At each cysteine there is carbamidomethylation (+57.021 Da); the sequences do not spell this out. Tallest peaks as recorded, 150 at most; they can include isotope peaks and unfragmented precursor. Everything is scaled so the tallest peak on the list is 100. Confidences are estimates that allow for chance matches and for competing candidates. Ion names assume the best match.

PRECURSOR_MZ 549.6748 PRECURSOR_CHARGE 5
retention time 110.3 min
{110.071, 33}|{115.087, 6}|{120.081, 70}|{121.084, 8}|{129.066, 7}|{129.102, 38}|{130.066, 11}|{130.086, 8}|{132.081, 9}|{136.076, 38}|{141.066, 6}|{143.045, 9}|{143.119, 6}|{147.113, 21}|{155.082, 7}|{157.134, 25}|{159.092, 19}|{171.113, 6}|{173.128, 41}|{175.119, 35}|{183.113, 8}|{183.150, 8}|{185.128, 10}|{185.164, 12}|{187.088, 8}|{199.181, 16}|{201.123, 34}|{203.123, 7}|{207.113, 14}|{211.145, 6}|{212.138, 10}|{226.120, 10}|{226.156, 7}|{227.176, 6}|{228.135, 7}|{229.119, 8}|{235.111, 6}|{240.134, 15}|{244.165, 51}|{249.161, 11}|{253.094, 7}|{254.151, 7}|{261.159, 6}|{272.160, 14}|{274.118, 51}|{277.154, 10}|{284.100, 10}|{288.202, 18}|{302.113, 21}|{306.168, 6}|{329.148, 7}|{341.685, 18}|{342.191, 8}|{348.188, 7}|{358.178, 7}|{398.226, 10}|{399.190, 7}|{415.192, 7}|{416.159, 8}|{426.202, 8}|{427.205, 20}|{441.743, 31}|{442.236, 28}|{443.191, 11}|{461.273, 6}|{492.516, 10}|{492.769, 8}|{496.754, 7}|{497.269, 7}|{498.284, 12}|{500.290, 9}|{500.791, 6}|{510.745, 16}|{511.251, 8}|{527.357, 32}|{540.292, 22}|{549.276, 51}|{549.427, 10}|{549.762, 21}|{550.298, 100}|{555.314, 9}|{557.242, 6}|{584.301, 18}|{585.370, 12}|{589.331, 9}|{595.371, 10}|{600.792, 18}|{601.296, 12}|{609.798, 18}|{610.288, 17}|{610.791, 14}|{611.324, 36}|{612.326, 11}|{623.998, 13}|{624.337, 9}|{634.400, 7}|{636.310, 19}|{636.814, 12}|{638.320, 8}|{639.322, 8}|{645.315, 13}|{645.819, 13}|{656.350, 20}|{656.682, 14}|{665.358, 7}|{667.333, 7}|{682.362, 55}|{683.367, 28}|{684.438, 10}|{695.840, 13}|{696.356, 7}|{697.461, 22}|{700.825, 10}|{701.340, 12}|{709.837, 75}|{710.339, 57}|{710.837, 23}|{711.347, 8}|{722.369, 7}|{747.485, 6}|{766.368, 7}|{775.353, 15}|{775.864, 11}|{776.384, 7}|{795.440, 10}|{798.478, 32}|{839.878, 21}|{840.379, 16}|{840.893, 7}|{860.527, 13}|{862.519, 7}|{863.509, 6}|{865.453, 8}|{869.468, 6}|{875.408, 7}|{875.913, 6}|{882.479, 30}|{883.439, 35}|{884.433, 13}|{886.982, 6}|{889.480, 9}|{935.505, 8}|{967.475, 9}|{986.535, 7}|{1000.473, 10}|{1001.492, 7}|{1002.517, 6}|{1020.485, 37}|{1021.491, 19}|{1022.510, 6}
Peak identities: 175.119 = y1, 427.205 = y3, 540.292 = y4, 611.324 = y5, 306.168 = y5++, 682.362 = y6, 341.685 = y6++, 795.440 = y7, 398.226 = y7++, 882.479 = y8, 441.743 = y8++, 498.284 = y9++, 883.439 = b7, 1020.485 = b8, 510.745 = b8++, 609.798 = b10++, 645.315 = b11++, 709.837 = b12++, 775.353 = b13++, 839.878 = b14++, 865.453 = y8-NH3, 600.792 = b10-H2O++, 636.310 = b11-H2O++, 700.825 = b12-H2O++, 157.134 = internal AI-CO, 173.128 = internal LS-CO, 183.113 = internal LS-H2O, 185.128 = internal AI, 201.123 = internal LS, 253.094 = internal DH, 254.151 = internal AIS-H2O, 272.160 = internal AIS, 348.188 = internal LSF, 399.190 = internal PTAE, 110.071 = imm H, 120.081 = imm F, 136.076 = imm Y, 121.084 = imm F iso1, 511.251 = b8++ iso1, 601.296 = b10-H2O++ iso1, 612.326 = y5 iso1, 636.814 = b11-H2O++ iso1, 645.819 = b11++ iso1, 683.367 = y6 iso1, 710.339 = b12++ iso1, 710.837 = b12++ iso2, 840.379 = b14++ iso1, 1021.491 = b8 iso1
Likeliest peptide: YRLSFTDHPTAEMEAISLAALHDR (confidence 0.99)
PTMs: none
Share of listed intensity explained: 46%
Bond coverage: 15 of 23
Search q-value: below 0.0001
Species: Mus musculus
Order not shown by the fragments: Y1-D7, P9-T10, H22-D23

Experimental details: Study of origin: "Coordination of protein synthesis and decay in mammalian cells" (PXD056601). The sample derives from Mus musculus. Proteolysis: trypsin. Fragmentation by HCD; spectra measured on Orbitrap Exploris 480.